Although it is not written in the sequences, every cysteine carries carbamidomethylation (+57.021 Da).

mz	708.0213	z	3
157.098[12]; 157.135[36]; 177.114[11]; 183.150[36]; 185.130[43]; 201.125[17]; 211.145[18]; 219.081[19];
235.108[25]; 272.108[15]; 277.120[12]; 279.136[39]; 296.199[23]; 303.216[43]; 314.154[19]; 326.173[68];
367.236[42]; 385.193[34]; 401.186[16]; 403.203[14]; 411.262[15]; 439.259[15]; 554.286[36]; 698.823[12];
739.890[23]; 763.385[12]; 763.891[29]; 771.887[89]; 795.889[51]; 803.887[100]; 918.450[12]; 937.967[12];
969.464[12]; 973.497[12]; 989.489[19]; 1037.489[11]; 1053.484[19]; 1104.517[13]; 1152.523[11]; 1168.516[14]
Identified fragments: 303.216 y2 +RK; 1053.484 y9; 1168.516 y10 +D; 698.823 y12 2+ +DI; 803.887 y14 2+ +PI; 969.464 y17 2+ +MSI; 185.130 b2 +IA; 403.203 b4 +MS; 918.450 y8-CH4SO; 989.489 y9-CH4SO; 1104.517 y10-CH4SO; 771.887 y14-CH4SO 2+; 385.193 b4-H2O; 157.135 a2; 326.173 internal PID; 411.262 internal SIPI; 439.259 internal IPID; 554.286 internal PIDID
Candidate sequences:
1. IAMSIPIDIDAGM[Oxidation]NM[Oxidation]VDRK (confidence 90%)
Molecular formula: C88H152N24O30S3 | Monoisotopic mass: 2121.0268 Da | Share of listed intensity explained: 56% | Bond coverage: 7 of 18 | Source protein: Putative vitellogenin-1 (A0A4D5RFE2) | Taxon: Ixodes scapularis | Measured neutral mass: 2121.042 Da

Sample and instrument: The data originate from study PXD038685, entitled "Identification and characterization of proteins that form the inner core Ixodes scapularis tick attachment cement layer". Species in the dataset: Ixodes scapularis and Oryctolagus cuniculus. Conditions of this sample: extract: urea protein extract, trypsin digest. Protease: trypsin. The spectra were recorded on Q Exactive HF.